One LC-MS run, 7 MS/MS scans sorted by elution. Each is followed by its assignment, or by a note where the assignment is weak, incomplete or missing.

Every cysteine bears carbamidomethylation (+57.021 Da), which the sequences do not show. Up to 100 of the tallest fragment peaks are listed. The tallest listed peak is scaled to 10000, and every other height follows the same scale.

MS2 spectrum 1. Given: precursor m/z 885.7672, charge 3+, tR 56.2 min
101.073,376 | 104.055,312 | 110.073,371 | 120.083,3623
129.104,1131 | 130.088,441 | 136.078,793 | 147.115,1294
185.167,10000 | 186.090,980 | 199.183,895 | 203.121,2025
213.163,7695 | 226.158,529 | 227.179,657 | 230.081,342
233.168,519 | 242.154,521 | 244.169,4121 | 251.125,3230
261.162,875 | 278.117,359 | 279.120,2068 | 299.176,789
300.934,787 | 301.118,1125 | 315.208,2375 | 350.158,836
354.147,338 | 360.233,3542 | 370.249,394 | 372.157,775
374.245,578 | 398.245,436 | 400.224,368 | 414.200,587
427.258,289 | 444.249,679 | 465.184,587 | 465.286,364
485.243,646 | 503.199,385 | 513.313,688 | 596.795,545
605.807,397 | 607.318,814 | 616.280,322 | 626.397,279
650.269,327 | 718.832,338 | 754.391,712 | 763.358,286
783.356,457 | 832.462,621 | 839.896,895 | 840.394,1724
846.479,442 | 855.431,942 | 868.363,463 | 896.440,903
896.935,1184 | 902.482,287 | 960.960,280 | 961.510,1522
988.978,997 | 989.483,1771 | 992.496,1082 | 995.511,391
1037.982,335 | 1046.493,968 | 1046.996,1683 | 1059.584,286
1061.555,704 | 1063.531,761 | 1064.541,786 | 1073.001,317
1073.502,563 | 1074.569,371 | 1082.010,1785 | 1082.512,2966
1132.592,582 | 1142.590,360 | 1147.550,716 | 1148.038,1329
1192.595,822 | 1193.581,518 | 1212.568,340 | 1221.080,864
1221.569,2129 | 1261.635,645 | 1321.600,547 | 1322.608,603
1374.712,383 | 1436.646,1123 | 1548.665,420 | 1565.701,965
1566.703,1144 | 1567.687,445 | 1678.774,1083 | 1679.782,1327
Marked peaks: 101.07: imm. Q | 104.06: imm. M | 110.07: imm. H | 120.08: imm. F | 129.10: y1-H2O | 130.09: y1-NH3 | 136.08: imm. Y | 147.12: y1 | 185.17: a2 | 186.09: int GQ | 199.18: int IL-CO | 213.16: b2 | 226.16: y2-H2O | 227.18: int IL | 233.17: int IF-CO | 242.15: int QI | 244.17: y2 | 251.13: int FM-CO | 261.16: int IF | 279.12: int FM | 299.18: int GQI | 301.12: int DGQ | 315.21: y3 | 350.16: int FMA | 360.23: b3 | 372.16: int ADGQ | 444.25: y4 | 465.18: int FMAD | 596.80: y10^2+ | 607.32: y5 | 718.83: y12^2+ | 754.39: y6 | 783.36: y13^2+ | 839.90: y14^2+ | 840.39: y14^2+ M+1 | 855.43: y7 | 896.44: y15^2+ | 896.94: y15^2+ M+1 | 988.98: y17^2+ | 989.48: y17^2+ M+1 | 992.50: y8 | 1037.98: y18-NH3^2+ | 1046.49: y18^2+ | 1047.00: y18^2+ M+1 | 1063.53: y9 | 1064.54: y9 M+1 | 1073.00: y19-H2O^2+ | 1073.50: y19-NH3^2+ | 1082.01: y19^2+ | 1082.51: y19^2+ M+1 | 1147.55: y20^2+ | 1192.60: y10 | 1212.57: y21-NH3^2+ | 1221.08: y21^2+ | 1321.60: y11 | 1322.61: y11 M+1 | 1436.65: y12 | 1548.67: y13-NH3 | 1565.70: y13 | 1566.70: y13 M+1 | 1678.77: y14 | 1679.78: y14 M+1
Ranking:
1. VIFMADGQILEDEEAHTFYEAPK selected as M+2 (confidence 80%)
2. VIFMADGQ[+0.9840]ILEDEEAHTFYEAPK selected as M+1 (confidence 20%)
A deamidated peptide is hard to tell from a heavier isotope of the unmodified one.
From protein: Amino acid ABC transporter ATP-binding protein (RAK27_00095, A0AAW9JR61)

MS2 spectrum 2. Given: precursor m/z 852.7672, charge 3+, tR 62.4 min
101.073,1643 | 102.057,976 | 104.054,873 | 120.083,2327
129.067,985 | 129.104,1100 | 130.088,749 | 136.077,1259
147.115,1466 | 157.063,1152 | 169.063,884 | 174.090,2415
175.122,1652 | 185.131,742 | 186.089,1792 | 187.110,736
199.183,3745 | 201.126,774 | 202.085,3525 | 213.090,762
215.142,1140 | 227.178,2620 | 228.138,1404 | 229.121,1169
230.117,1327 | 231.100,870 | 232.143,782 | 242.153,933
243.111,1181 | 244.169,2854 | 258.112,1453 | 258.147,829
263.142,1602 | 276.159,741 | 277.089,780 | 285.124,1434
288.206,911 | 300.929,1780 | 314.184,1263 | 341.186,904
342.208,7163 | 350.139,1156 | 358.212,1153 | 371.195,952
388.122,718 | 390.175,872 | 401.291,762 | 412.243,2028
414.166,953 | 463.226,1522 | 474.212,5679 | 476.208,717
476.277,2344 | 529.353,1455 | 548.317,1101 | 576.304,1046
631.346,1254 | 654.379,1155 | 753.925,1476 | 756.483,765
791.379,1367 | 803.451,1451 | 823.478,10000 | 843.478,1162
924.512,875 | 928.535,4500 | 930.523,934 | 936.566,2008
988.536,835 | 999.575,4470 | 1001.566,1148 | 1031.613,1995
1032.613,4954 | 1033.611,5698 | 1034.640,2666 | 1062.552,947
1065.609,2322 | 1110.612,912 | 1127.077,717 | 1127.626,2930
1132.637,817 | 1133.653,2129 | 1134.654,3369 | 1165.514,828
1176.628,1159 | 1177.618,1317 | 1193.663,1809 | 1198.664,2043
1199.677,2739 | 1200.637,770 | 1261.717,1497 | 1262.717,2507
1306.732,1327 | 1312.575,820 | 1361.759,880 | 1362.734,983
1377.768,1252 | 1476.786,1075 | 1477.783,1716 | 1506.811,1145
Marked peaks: 101.07: imm. Q | 102.06: imm. E | 104.05: imm. M | 129.10: y1-H2O | 130.09: y1-NH3 | 147.12: y1 | 174.09: a2 | 202.09: b2 | 258.15: y2-H2O | 276.16: y2 | 285.12: b3-H2O | 342.21: int ELV | 371.20: int LQE | 390.18: int M[+15.9949]EL | 412.24: y7^2+ | 414.17: b4-H2O | 476.28: y4 | 753.93: y13^2+ | 803.45: y14^2+ | 823.48: y7 | 924.51: y16^2+ | 936.57: y8 | 1062.55: y18^2+ | 1065.61: y9 | 1127.08: y19^2+ | 1176.63: y10-NH3 | 1177.62: y20^2+ | 1193.66: y10 | 1306.73: y11 | 1377.77: y12 | 1506.81: y13
Ranking:
1. NSTEEM[+15.9949]ELVEALQEIPHITVEK selected as M+1 (confidence 99%)
Calculated mass: 2554.2472 Da
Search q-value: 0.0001
From protein: MgtC/SapB family protein (RAK27_15490, A0AAW9JWP9)

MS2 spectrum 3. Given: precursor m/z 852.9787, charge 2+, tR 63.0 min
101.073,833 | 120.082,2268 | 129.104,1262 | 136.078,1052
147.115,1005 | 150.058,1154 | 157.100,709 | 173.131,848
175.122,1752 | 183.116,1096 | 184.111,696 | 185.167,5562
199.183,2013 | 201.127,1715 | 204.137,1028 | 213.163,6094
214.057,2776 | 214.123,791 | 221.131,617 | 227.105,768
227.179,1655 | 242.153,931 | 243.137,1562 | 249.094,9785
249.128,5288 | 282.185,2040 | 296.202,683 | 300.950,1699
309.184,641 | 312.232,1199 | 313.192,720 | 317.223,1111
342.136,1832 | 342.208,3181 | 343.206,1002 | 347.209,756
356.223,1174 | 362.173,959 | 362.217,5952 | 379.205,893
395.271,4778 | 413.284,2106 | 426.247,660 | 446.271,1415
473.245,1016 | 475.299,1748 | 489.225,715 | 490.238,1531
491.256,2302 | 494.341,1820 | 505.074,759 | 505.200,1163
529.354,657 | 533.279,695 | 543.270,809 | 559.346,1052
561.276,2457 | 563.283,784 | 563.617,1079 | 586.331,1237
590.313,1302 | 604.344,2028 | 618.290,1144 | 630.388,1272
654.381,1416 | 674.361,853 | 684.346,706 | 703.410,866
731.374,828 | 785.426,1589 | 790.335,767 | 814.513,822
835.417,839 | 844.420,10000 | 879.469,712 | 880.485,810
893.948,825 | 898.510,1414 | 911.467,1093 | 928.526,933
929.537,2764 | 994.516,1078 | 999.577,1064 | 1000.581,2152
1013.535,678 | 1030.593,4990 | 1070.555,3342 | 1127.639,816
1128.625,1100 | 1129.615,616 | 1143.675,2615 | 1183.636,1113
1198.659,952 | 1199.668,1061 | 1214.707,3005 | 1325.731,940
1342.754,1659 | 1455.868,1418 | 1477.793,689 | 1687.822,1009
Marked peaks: 101.07: imm. Q | 129.10: y1-H2O | 147.12: y1 | 204.14: y2 | 249.09: b2 | 313.19: int IQA | 317.22: y3 | 356.22: int LEL | 362.17: b3 | 446.27: y4 | 490.24: b4 | 533.28: a5 | 543.27: b5-H2O | 559.35: y5 | 561.28: b5 | 630.39: y6 | 674.36: b6 | 814.51: y8 | 929.54: y9 | 1030.59: y10 | 1143.68: y11 | 1214.71: y12 | 1325.73: y13-NH3 | 1342.75: y13 | 1455.87: y14
Ranking:
1. TM[+15.9949]IQAITDALALELGK selected as M+1 (confidence 99%)
Calculated mass: 1702.9175 Da
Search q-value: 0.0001
From protein: Alpha-ketoacid dehydrogenase subunit beta (RAK27_16745, A0AAW9KDU2)

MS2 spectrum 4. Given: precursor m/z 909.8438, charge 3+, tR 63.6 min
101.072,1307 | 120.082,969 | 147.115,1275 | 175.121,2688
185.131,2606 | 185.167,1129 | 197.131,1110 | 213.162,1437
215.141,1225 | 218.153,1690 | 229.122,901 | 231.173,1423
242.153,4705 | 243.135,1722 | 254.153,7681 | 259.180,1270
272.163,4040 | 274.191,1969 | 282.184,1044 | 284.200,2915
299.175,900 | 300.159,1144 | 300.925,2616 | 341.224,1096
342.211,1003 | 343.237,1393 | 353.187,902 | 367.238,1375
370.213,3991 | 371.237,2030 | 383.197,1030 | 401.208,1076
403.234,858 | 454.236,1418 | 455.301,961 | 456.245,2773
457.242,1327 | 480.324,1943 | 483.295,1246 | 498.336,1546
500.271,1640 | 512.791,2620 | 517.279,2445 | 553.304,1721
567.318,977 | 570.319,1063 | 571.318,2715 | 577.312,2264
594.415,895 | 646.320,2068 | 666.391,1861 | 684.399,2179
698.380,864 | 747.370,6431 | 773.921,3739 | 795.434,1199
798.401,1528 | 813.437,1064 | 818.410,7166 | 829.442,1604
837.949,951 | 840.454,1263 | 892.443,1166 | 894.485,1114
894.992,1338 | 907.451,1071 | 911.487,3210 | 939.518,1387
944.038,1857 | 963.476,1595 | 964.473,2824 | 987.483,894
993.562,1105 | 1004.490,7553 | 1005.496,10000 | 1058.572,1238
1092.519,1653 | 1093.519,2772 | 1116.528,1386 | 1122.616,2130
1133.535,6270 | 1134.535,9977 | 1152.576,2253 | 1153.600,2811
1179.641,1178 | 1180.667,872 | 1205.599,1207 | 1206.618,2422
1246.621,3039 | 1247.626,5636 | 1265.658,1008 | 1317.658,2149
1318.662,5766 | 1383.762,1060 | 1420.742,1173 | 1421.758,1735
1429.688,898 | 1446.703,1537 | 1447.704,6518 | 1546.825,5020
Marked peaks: 101.07: a2 | 147.12: y1 | 218.15: y2 | 242.15: b3 | 254.15: int AIS-H2O | 272.16: int AIS | 282.18: int PLA | 299.18: int GLQ | 341.22: int VLQ | 353.19: b4-NH3 | 370.21: b4 | 454.24: y8^2+ | 455.30: a5 | 483.30: b5 | 773.92: y15^2+ | 818.41: y7-H2O | 829.44: y16-NH3^2+ | 837.95: y16^2+ | 840.45: b8 | 894.49: y17^2+ | 894.99: y17^2+ M+1 | 907.45: y8 | 939.52: b9 | 944.04: y18^2+ | 993.56: y19^2+ | 1122.62: y21^2+ | 1134.54: y11-H2O | 1152.58: y11 | 1180.67: b11 | 1247.63: y12-H2O | 1265.66: y12 | 1318.66: y13-H2O | 1546.83: y15
Ranking:
1. AGLQIEEVVLQPLAISSAAMTKEEAK selected as M+1 (confidence 99%)
Calculated mass: 2725.4572 Da
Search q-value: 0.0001
From protein: Cell division protein FtsA (ftsA, A0AAW9K7F0)

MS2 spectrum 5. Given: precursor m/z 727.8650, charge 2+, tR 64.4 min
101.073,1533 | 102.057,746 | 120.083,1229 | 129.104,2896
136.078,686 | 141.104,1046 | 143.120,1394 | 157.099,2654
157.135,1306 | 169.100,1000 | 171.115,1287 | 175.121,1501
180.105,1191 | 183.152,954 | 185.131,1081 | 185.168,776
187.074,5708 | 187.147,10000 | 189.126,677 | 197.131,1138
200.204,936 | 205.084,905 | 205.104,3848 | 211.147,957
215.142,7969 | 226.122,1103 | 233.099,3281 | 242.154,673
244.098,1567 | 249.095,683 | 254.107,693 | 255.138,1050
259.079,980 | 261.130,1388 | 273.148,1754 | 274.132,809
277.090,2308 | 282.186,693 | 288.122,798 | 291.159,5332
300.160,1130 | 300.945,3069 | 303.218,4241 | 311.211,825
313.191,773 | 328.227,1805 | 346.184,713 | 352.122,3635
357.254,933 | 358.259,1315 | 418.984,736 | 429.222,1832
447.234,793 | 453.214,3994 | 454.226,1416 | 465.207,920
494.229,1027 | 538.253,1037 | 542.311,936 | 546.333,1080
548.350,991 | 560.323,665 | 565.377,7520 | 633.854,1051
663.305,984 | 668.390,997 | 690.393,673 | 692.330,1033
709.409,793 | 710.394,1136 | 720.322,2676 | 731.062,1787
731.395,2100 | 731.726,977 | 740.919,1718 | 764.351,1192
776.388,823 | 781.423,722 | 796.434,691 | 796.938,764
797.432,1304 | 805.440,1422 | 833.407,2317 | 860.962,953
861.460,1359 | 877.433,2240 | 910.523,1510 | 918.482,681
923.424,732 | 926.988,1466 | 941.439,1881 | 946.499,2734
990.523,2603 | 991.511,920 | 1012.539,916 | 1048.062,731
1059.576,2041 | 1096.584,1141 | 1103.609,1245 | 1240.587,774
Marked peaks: 102.06: imm. E | 187.07: y2-H2O | 187.15: a2 | 197.13: b2-H2O | 205.08: y2 | 215.14: b2 | 288.12: y3-CH4SO | 328.23: b3 | 352.12: y3 | 465.21: y4 | 538.25: b5 | 764.35: b7 | 877.43: b8 | 990.52: b9 | 1103.61: b10 | 1240.59: y11
Ranking:
1. TLLADPELLLM[+15.9949]EG plus an aluminium ion in place of three protons (+23.958 Da), site not determined (confidence 90%)
From protein: Dihydrolipoamide acetyltransferase component of pyruvate dehydrogenase complex (RAK27_16750, A0AAW9K7Y3)

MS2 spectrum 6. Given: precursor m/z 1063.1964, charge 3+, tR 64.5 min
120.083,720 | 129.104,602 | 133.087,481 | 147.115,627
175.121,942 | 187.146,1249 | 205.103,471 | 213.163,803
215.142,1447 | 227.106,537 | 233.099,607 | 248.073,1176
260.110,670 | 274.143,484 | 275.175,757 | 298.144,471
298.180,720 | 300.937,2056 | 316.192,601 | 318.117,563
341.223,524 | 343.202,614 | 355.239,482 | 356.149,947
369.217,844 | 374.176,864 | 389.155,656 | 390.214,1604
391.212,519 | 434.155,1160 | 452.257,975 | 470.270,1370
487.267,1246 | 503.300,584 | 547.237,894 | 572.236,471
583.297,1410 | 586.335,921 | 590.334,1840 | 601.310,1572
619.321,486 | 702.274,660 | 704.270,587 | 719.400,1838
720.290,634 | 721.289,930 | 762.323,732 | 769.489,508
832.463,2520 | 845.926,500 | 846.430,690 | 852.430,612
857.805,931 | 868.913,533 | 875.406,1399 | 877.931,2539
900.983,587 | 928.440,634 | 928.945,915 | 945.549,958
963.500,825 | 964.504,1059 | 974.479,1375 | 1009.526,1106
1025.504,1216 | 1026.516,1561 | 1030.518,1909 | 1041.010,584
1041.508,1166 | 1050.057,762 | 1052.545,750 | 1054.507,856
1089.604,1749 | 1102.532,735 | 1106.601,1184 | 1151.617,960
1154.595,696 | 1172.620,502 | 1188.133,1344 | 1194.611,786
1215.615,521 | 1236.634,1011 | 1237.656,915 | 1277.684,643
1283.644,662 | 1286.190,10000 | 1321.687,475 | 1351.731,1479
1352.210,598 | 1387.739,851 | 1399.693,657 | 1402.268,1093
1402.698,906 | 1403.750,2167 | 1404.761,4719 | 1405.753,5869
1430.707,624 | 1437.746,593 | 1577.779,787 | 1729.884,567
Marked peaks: 120.08: imm. F | 175.12: y1 | 260.11: b2 | 341.22: int LVQ | 356.15: int PEE | 374.18: int EPF | 389.16: b3 | 390.21: y3 | 470.27: int ELVQ | 503.30: y4 | 590.33: y5 | 762.32: b6 | 832.46: y7 | 845.93: y15-CH4SO^2+ | 846.43: y15-CH4SO^2+ M+1 | 868.91: y15-H2O^2+ | 875.41: b7 | 877.93: y15^2+ | 945.55: y8 | 974.48: b8 | 1089.60: y10 | 1102.53: b9 | 1215.62: b10 | 1236.63: y11 | 1399.69: y12
Ranking:
1. VCEPFELVQIDTPEEYM[+15.9949]GSIIESLSQR selected as M+2 (confidence 99%)
Calculated mass: 3184.4944 Da
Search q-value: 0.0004
From protein: Large ribosomal subunit assembly factor BipA (typA, A0AAW9JUU0)

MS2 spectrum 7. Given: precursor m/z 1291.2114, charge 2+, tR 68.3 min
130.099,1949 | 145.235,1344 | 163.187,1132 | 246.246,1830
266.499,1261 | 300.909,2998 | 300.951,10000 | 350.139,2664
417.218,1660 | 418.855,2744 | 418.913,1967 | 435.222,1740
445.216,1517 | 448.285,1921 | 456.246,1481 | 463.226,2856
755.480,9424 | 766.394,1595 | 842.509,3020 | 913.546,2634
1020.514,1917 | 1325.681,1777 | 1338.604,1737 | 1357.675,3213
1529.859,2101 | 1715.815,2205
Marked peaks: 350.14: b3 | 445.22: b4-H2O | 448.29: y4 | 463.23: b4 | 755.48: y7 | 842.51: y8 | 913.55: y9 | 1529.86: y14
Ranking:
1. EYGIIGFDGVFLDQIASPPLTTVK selected as M+1 (confidence 90%)
Calculated mass: 2579.3523 Da
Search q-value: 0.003
From protein: LacI family DNA-binding transcriptional regulator (RAK27_08050, A0AAW9JQ64)

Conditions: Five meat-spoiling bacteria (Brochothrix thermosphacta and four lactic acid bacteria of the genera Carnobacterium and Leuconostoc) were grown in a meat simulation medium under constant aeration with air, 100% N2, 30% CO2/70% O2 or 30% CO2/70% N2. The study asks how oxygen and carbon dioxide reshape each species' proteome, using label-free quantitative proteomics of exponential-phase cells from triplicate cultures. The sample: material: bacterial cells; medium: meat simulation medium; time: exponential growth phase. Proteolytic enzyme: trypsin. How were the spectra acquired? On Q Exactive HF-X, using HCD.